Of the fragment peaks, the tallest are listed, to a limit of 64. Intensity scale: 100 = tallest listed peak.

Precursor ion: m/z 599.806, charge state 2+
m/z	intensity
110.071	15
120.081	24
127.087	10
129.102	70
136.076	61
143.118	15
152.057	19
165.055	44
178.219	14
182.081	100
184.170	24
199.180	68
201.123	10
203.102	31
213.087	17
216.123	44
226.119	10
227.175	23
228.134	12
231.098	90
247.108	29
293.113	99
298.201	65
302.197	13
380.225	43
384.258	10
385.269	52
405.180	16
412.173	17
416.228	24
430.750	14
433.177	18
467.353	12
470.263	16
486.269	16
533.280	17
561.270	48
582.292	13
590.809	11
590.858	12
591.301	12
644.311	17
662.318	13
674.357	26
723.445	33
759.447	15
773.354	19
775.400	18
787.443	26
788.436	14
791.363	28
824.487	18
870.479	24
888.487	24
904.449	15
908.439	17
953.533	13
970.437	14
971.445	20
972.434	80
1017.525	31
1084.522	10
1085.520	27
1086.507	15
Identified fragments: 136.076: imm. Y; 182.081: y1; 199.180: a2; 227.175: b2; 293.113: y2-18; 412.173: y3; 433.177: int. DM(ox)GI; 674.357: b6; 723.445: b7-64; 759.447: a7; 787.443: b7; 824.487: b8-64; 870.479: b8-18; 888.487: b8; 908.439: y8-64; 953.533: b9-64; 972.434: y8; 1017.525: b9; 1085.520: y9
Peptide candidates:
  ILKDM(ox)GITEY (confidence 0.99)
PTMs: oxidation on M5; Formula: C53H87N11O18S; Monoisotopic mass: 1197.5951 Da; Cleavages seen: 6 of 9; Residues the ladder does not order: K3-G6

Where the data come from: The analysed material came from Homo sapiens. The sample: extract: HLA-I bound peptides (immunoprecipitation). Protease: none. Which instrument and fragmentation? Orbitrap Fusion Lumos and HCD.